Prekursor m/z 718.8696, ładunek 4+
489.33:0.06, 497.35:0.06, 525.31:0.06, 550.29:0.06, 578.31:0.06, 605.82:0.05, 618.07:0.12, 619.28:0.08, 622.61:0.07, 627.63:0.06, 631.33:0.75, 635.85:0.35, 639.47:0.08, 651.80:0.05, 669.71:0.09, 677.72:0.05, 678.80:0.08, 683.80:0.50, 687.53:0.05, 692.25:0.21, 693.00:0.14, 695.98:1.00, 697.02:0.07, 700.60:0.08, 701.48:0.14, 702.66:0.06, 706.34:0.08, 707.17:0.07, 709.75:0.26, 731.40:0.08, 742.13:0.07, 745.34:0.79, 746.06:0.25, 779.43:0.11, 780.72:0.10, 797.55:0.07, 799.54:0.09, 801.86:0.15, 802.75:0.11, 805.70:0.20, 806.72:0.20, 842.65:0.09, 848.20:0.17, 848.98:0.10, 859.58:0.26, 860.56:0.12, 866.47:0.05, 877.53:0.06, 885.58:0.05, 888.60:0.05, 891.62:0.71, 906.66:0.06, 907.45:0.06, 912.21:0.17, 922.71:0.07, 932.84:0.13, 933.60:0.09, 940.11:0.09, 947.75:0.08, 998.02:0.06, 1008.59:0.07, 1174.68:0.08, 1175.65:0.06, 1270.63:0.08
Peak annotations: b11^2+ at 635.85; b12^2+ at 700.60; b6 or y6 at 709.75; b21^3+ at 746.06; y7-17 at 805.70
Best candidate: HVLVIFPHPDDETFSSAGTLASYIQK [0.85]
Modifications: none
Molecular formula: C132H198N32O40
Mass error: +1.7 ppm
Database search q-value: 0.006
Residues the ladder does not order: H1-D11, T13-A21, S22-K26

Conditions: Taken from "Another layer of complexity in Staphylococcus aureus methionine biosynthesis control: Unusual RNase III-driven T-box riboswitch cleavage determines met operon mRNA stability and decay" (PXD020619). The sample under study is from Staphylococcus aureus subsp. aureus str. Newman. Protease: trypsin. The fragmentation method was CID. MS2 resolution: low (0.5 m/z tolerance).